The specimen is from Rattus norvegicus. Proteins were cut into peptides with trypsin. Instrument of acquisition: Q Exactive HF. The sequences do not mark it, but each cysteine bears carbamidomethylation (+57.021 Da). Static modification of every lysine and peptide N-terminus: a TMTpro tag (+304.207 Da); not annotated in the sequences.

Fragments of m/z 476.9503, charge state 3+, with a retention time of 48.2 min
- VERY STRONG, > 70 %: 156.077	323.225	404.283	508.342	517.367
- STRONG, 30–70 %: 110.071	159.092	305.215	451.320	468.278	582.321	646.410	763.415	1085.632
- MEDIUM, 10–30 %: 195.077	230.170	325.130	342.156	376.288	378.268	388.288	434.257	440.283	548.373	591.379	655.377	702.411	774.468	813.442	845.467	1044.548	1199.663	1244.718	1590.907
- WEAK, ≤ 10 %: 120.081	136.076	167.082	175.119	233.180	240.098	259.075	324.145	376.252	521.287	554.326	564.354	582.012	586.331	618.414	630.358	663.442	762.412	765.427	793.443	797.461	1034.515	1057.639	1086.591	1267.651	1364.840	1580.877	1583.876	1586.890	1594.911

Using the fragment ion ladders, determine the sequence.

Given a precursor m/z of 476.9503 and a charge of 3+, the neutral mass equals 1427.829 Da.

The y series goes from the C-terminus, and its starting value is water plus a proton (19.018):
y1 451.320: +432.302 = K(+304.21)
y2 508.342: +57.022 = G
y3 655.377: +147.035 = M(+15.99)
Last y ion to MH+: 773.46 = residues left unassigned

From the N-terminus, the b series, with one proton (1.007) as its origin:
b1 404.283: +403.276 = V with the terminal +304.21
b2 517.367: +113.084 = L/I
b3 646.410: +129.043 = E
b4 774.468: +128.058 = Q
MH+ minus water minus the last b ion: 636.36 = residues left unassigned

The matched peptide reads VIEQM(ox)GK and has a calculated mass of 1427.830 Da. The masses do not tell L from I, so that choice is not read from the ladders.

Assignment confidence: secure
Peak labels: {"451.320": "y1", "508.342": "y2", "655.377": "y3", "404.283": "b1", "517.367": "b2", "646.410": "b3", "774.468": "b4", "591.379": "y3-CH4SO", "765.427": "y4-H2O", "376.288": "a1", "618.414": "a3", "305.215": "intact tag"}